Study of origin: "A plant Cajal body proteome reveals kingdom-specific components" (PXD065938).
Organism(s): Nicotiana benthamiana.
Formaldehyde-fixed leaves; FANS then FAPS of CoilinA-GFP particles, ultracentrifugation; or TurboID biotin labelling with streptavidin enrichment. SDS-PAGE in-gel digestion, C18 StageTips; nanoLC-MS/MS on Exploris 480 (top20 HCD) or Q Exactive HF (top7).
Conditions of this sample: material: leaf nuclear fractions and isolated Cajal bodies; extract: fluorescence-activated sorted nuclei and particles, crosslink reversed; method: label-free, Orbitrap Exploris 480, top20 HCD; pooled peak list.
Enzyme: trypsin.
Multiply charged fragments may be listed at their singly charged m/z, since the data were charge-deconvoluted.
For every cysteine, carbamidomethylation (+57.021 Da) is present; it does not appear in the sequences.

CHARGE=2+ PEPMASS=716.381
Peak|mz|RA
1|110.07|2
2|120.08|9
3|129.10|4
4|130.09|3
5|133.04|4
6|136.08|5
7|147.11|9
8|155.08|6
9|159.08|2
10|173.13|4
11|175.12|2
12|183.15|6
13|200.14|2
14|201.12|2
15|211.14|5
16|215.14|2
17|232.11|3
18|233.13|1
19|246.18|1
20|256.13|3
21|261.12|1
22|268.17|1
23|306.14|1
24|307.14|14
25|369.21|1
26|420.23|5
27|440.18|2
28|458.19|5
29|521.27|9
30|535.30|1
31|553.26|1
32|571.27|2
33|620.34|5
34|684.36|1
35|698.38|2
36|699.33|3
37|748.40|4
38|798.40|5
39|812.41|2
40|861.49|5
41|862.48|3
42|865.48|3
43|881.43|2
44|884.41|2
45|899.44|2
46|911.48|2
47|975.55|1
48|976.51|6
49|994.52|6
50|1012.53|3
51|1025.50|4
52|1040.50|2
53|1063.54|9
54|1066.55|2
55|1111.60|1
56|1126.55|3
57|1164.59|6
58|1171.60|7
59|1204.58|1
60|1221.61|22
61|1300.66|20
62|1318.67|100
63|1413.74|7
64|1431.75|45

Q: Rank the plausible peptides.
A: IPGTSDLQVTLCK, probability 0.99

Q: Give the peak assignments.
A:
ion	m/z
y1+	147.11
y2+	307.14
y3+	420.23
y4+	521.27
y5+	620.34
y6+	748.40
y7+	861.49
y8+	976.51
y9+	1063.54
y10+	1164.59
y11+	1221.61
y12+	1318.67
b2+	211.14
b3+	268.17
b4+	369.21
b6+	571.27
b7+	684.36
b8+	812.41
b9+	911.48
b10+	1012.53
y1-H2O+	129.10
y1-NH3+	130.09
y11-NH3+	1204.58
y12-H2O+	1300.66
b6-H2O+	553.26
b10-H2O+	994.52
a2+	183.15
prec+	1431.75
int PG	155.08
int GT	159.08
int VT-CO	173.13
int VT	201.12
int TL	215.14
int PGT	256.13
int PGTSD	458.19
imm. C(cam)	133.04

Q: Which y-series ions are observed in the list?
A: y1, y2, y3, y4, y5, y6, y7, y8, y9, y10, y11 and y12.

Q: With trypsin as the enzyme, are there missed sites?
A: Missed cleavages: none.

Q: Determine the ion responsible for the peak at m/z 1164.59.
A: The ion at m/z 1164.59 is y10+, corresponding to the last 10 residues (TSDLQVTLCK), charge 1+.